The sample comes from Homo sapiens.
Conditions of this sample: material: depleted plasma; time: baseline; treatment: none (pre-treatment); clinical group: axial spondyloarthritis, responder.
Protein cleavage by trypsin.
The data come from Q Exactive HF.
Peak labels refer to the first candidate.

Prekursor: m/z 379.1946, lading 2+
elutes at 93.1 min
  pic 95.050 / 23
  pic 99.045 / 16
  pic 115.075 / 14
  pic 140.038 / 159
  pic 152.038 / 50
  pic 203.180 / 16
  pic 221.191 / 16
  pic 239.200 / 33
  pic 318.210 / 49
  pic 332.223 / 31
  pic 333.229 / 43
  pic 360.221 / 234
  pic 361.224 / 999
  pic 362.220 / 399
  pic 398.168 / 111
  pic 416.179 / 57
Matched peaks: 360.221 -> y3 | 398.168 -> b4
ID: (pyro)-QAQSVNK
How sure: tentative, 60%